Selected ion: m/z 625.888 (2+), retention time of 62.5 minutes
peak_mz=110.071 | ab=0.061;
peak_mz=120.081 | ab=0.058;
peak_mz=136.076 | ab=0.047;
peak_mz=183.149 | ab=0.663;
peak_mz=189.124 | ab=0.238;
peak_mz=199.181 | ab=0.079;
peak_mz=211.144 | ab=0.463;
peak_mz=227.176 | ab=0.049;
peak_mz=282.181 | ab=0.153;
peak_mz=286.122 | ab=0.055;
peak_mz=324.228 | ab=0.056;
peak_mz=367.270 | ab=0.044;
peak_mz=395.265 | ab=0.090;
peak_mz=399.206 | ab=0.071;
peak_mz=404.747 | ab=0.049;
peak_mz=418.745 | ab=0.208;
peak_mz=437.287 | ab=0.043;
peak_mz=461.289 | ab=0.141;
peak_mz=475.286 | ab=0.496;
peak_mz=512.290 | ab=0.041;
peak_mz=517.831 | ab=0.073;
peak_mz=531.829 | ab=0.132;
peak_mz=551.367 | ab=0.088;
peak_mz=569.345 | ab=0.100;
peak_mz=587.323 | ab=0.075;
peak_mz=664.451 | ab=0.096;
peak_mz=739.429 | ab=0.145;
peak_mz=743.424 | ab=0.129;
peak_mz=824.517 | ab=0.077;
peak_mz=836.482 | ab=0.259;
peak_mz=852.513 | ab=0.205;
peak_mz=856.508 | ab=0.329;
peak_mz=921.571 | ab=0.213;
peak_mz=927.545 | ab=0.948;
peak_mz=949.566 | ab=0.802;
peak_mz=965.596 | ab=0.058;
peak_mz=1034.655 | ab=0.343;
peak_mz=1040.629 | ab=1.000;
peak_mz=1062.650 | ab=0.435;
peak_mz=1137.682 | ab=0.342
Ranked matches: {"LPLALRPGMLIG": "99%"}
Modified residues: none
Elemental formula: C58H103N15O13S
Monoisotopic mass: 1249.7580 Da
Bonds covered: 8 of 11
Termini: one end was not made by the enzyme
Order taken from the database: P7-M9, I11-G12
Annotated peaks:
ion	m/z
y2	189.124
y6	587.323
y7	743.424
y8	856.508
y9	927.545
y10	1040.629
y11	1137.682
y11^2	569.345
b2	211.144
b3	324.228
b4	395.265
b6	664.451
b9	949.566
b9^2	475.286
b10	1062.650
b10^2	531.829
a2	183.149
a4	367.270
a9	921.571
a10	1034.655
int LI-CO	199.181
int LI	227.176
int PLA	282.181
int PGM	286.122
int PGML	399.206
int PGMLI	512.290
int PLALR	551.367

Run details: Digestion protease: trypsin. Ion dissociation was performed by HCD.